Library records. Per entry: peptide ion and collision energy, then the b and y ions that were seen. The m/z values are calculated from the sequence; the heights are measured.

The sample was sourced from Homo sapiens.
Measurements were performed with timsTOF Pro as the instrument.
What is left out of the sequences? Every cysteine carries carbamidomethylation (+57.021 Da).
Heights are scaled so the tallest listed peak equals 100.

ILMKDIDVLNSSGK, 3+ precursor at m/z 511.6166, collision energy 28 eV
-----
* [492.241,100] y5+
* [605.325,67] y6+
* [653.837,61] y12++
* [378.198,49] y4+
* [829.449,43] b7+
* [227.175,36] b2+
* [928.517,36] b8+
* [204.134,36] y2+
* [601.338,36] b5+
* [415.228,34] b7++
* [291.166,31] y3+
* [1047.532,30] y10+
* [714.422,29] b6+
* [358.216,23] b3+
* [588.317,23] y11++
* [819.421,20] y8+
* [1175.627,18] y11+
* [932.505,15] y9+
* [704.394,14] y7+
-----

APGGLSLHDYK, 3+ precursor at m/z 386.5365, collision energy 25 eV
-----
* [495.256,100] y9++
* [875.462,69] y7+
* [283.140,61] b4+
* [425.203,58] y3+
* [562.262,54] y4+
* [596.340,54] b7+
* [310.176,51] y2+
* [438.235,51] y7++
* [762.378,50] y6+
* [932.484,41] y8+
* [506.248,38] b10++
* [338.177,8] y5++
* [675.346,6] y5+
-----

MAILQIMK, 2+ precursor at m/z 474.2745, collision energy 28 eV
-----
* [632.380,100] y5+
* [816.501,66] y7+
* [745.464,56] y6+
* [391.237,51] y3+
* [519.296,32] y4+
* [316.169,23] b3+
* [429.253,11] b4+
* [670.396,6] b6+
* [278.153,5] y2+
* [557.312,2] b5+
-----

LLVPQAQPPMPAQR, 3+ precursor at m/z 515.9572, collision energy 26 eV
-----
* [398.710,100] y7++
* [471.267,95] y4+
* [350.184,67] y6++
* [699.361,47] y6+
* [551.355,45] b5+
* [227.175,41] b2+
* [610.814,39] y11++
* [796.413,35] y7+
* [602.308,35] y5+
* [622.392,33] b6+
* [995.509,29] y9+
* [374.215,29] y3+
* [750.451,25] b7+
* [326.244,24] b3+
* [924.472,17] y8+
-----

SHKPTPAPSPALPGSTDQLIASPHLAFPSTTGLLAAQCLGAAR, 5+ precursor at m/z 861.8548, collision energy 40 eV
-----
* [500.764,100] b10++
* [592.825,96] b12++
* [536.283,90] b11++
* [487.299,86] y5+
* [1143.630,86] y11+
* [388.198,76] y7++
* [1184.642,69] b12+
* [1030.546,59] y10+
* [917.462,46] y9+
* [846.425,45] y8+
* [647.329,43] y6+
-----

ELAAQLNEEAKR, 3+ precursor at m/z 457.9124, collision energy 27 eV
-----
* [746.379,100] y6+
* [529.783,87] y9++
* [503.294,65] y4+
* [316.672,54] y5++
* [430.235,53] y7++
* [859.463,53] y7+
* [303.214,46] y2+
* [565.302,45] y10++
* [494.265,42] y8++
* [632.336,41] y5+
* [314.171,31] b3+
* [373.693,28] y6++
* [374.251,25] y3+
* [1058.559,24] y9+
* [987.522,23] y8+
* [513.267,8] b5+
-----

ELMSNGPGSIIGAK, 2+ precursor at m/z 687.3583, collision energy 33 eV
-----
* [799.467,100] y9+
* [388.255,82] y4+
* [374.174,69] b3+
* [243.134,65] b2+
* [632.271,61] b6+
* [588.372,45] y6+
* [742.446,42] y8+
* [645.393,32] y7+
* [1000.542,20] y11+
-----

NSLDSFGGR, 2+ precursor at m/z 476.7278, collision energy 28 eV
-----
* [638.289,100] y6+
* [436.230,59] y4+
* [838.405,29] y8+
* [523.262,28] y5+
* [751.373,27] y7+
* [517.225,22] b5+
* [430.193,17] b4+
* [289.162,14] y3+
-----

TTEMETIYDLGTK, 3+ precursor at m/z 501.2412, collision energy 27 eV
-----
* [463.186,100] b4+
* [696.356,67] y6+
* [533.293,62] y5+
* [809.440,58] y7+
* [332.145,55] b3+
* [418.266,52] y4+
* [693.276,47] b6+
* [592.228,46] b5+
* [806.360,43] b7+
* [910.488,35] y8+
* [305.182,18] y3+
-----